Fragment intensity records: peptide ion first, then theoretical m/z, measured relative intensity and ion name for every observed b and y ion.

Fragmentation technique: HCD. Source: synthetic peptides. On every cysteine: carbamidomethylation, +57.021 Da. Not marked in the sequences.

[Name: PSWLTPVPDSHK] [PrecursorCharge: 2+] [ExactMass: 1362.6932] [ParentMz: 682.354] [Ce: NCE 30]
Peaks
* m/z 147.113 (500) (y1)
* m/z 185.092 (1400) (b2)
* m/z 284.172 (400) (y2)
* m/z 371.171 (2900) (b3)
* m/z 390.206 (200) (y7 2+)
* m/z 440.730 (300) (y8 2+)
* m/z 484.255 (1800) (b4)
* m/z 583.283 (5600) (y5)
* m/z 585.303 (1500) (b5)
* m/z 590.311 (200) (y10 2+)
* m/z 633.828 (200) (y11 2+)
* m/z 682.356 (7900) (b6)
* m/z 779.405 (9999) (y7)
* m/z 781.424 (400) (b7)
* m/z 880.452 (5898) (y8)
* m/z 993.536 (2199) (y9)
* m/z 1179.616 (1000) (y10)
* m/z 1266.648 (800) (y11)

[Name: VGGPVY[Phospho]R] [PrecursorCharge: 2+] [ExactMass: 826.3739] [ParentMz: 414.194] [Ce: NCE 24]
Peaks
* m/z 157.097 (1500) (b2)
* m/z 175.119 (200) (y1)
* m/z 214.119 (800) (b3)
* m/z 307.639 (4399) (y4 2+)
* m/z 311.171 (100) (b4)
* m/z 336.149 (5297) (y5 2+)
* m/z 364.660 (900) (y6 2+)
* m/z 418.149 (1000) (y2)
* m/z 517.217 (1100) (y3)
* m/z 614.270 (1700) (y4)
* m/z 671.291 (3401) (y5)
* m/z 728.313 (9999) (y6)

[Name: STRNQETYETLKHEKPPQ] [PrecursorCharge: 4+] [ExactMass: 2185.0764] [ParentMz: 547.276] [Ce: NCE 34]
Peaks
* m/z 147.076 (1600) (y1)
* m/z 189.087 (600) (b2)
* m/z 244.129 (3899) (y2)
* m/z 294.148 (600) (b5 2+)
* m/z 341.182 (9999) (y3)
* m/z 345.188 (700) (b3)
* m/z 358.670 (500) (b6 2+)
* m/z 368.193 (1500) (y6 2+)
* m/z 409.194 (200) (b7 2+)
* m/z 432.240 (700) (y7 2+)
* m/z 457.242 (300) (y11 3+)
* m/z 459.231 (1600) (b4)
* m/z 469.277 (1000) (y4)
* m/z 488.782 (400) (y8 2+)
* m/z 539.306 (1899) (y9 2+)
* m/z 587.290 (2500) (b5)
* m/z 598.320 (900) (y5)
* m/z 603.828 (2300) (y10 2+)
* m/z 666.673 (200) (y16 3+)
* m/z 685.359 (2500) (y11 2+)
* m/z 700.355 (400) (y17 3+)
* m/z 716.332 (1700) (b6)
* m/z 735.378 (1800) (y6)
* m/z 735.883 (1700) (y12 2+)
* m/z 817.380 (700) (b7)
* m/z 863.473 (700) (y7)
* m/z 976.557 (200) (y8)
* m/z 1077.605 (200) (y9)

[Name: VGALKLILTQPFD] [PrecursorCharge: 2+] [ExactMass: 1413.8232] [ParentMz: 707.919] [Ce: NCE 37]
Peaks
* m/z 134.045 (100) (y1)
* m/z 157.097 (1100) (b2)
* m/z 228.134 (2300) (b3)
* m/z 281.113 (5497) (y2)
* m/z 341.218 (1500) (b4)
* m/z 378.166 (9999) (y3)
* m/z 455.310 (200) (b9 2+)
* m/z 469.313 (1000) (b5)
* m/z 506.225 (200) (y4)
* m/z 582.397 (3200) (b6)
* m/z 594.355 (200) (y10 2+)
* m/z 695.481 (2800) (b7)
* m/z 808.565 (1400) (b8)
* m/z 909.613 (600) (b9)
* m/z 1037.672 (700) (b10)

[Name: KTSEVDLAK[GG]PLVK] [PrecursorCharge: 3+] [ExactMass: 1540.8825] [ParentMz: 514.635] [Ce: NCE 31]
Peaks
* m/z 147.113 (1700) (y1)
* m/z 228.663 (300) (y4 2+)
* m/z 230.150 (300) (b2)
* m/z 246.181 (1700) (y2)
* m/z 317.182 (200) (b3)
* m/z 330.664 (400) (b6 2+)
* m/z 349.732 (1100) (y5 2+)
* m/z 359.265 (500) (y3)
* m/z 385.250 (1500) (y6 2+)
* m/z 387.206 (100) (b7 2+)
* m/z 441.792 (1100) (y7 2+)
* m/z 446.225 (1800) (b4)
* m/z 456.318 (9999) (y4)
* m/z 543.793 (300) (b9 2+)
* m/z 545.293 (1700) (b5)
* m/z 648.862 (200) (b11 2+)
* m/z 656.877 (100) (y11 2+)
* m/z 660.320 (8197) (b6)
* m/z 698.456 (4599) (y5)
* m/z 769.493 (5200) (y6)
* m/z 773.404 (2500) (b7)
* m/z 844.441 (1899) (b8)
* m/z 882.577 (900) (y7)
* m/z 997.604 (800) (y8)
* m/z 1086.579 (300) (b9)
* m/z 1096.672 (100) (y9)

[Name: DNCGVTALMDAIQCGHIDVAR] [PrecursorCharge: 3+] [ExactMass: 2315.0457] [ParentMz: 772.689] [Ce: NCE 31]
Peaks
* m/z 175.119 (1800) (y1)
* m/z 230.077 (3601) (b2)
* m/z 246.156 (1500) (y2)
* m/z 345.224 (2900) (y3)
* m/z 390.108 (2600) (b3)
* m/z 447.129 (2600) (b4)
* m/z 460.251 (3000) (y4)
* m/z 528.256 (1000) (y9 2+)
* m/z 546.198 (1300) (b5)
* m/z 573.336 (1800) (y5)
* m/z 584.798 (1800) (y10 2+)
* m/z 620.317 (2300) (y11 2+)
* m/z 677.830 (3401) (y12 2+)
* m/z 710.394 (1800) (y6)
* m/z 743.350 (5000) (y13 2+)
* m/z 767.416 (4099) (y7)
* m/z 799.893 (5600) (y14 2+)
* m/z 835.411 (3798) (y15 2+)
* m/z 885.935 (9198) (y16 2+)
* m/z 927.447 (6601) (y8)
* m/z 935.469 (900) (y17 2+)
* m/z 963.980 (3000) (y18 2+)
* m/z 1043.995 (400) (y19 2+)
* m/z 1055.505 (9999) (y9)
* m/z 1168.589 (3401) (y10)
* m/z 1239.626 (2500) (y11)
* m/z 1354.653 (3501) (y12)
* m/z 1485.694 (2500) (y13)
* m/z 1598.778 (400) (y14)